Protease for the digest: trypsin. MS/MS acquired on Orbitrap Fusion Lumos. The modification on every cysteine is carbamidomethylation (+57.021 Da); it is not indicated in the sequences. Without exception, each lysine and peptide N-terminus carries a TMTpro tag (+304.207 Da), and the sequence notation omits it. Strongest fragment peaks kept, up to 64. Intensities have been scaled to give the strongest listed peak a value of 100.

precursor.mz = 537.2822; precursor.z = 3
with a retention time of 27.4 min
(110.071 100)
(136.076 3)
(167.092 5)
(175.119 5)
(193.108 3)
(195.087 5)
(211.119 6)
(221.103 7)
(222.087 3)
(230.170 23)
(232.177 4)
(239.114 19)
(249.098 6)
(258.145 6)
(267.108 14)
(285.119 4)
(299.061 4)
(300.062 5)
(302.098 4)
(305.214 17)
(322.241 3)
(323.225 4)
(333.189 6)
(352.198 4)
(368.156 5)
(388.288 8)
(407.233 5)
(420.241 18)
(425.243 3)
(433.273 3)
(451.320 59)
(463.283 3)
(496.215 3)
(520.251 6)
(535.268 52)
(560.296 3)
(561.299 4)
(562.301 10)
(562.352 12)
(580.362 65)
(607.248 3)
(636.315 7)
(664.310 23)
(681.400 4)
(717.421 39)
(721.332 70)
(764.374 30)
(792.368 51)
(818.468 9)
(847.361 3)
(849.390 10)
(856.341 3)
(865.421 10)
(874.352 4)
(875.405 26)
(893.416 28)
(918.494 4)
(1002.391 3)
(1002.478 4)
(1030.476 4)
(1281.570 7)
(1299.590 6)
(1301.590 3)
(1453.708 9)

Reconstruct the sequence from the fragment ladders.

The precursor at m/z 537.2822 with charge 3+ has a neutral mass of 1608.825 Da.

Reading the y ions from the C-terminus, with water plus a proton (19.018) as the start:
y1 451.320: +432.302 = K(+304.21)
y2 580.362: +129.042 = E
y3 717.421: +137.059 = H
y4 818.468: +101.047 = T
The whole peptide (MH+) lies 791.36 above the last y ion, matching an unread stretch

b ions read from the N-terminal end; the starting point is a proton (1.007):
b1 420.241: +419.234 = D with the terminal +304.21
b2 535.268: +115.027 = D
b3 664.310: +129.042 = E
b4 721.332: +57.022 = G
b5 792.368: +71.036 = A
b6 893.416: +101.048 = T
b7 1030.476: +137.060 = H
From the last b ion to the whole peptide (MH+ - H2O): 561.35 = a gap that may be E + K(+304.21) (this step gives no order)

With a calculated mass of 1608.824 Da, DDEGATHEK is the matched peptide.

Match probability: 0.99
Assigned peaks:
m/z 110.071: Imm-H
m/z 211.119: int. TH-CO
m/z 221.103: int. TH-H2O
m/z 239.114: int. TH
m/z 249.098: int. HE-H2O
m/z 267.108: int. HE
m/z 302.098: int. DEG
m/z 305.214: tag ion
m/z 368.156: int. THE
m/z 420.241: b1
m/z 451.320: y1
m/z 535.268: b2
m/z 562.352: y2-H2O
m/z 580.362: y2
m/z 636.315: a3
m/z 664.310: b3
m/z 717.421: y3
m/z 721.332: b4
m/z 764.374: a5
m/z 792.368: b5
m/z 818.468: y4
m/z 865.421: a6
m/z 875.405: b6-H2O
m/z 893.416: b6
m/z 1002.478: a7
m/z 1030.476: b7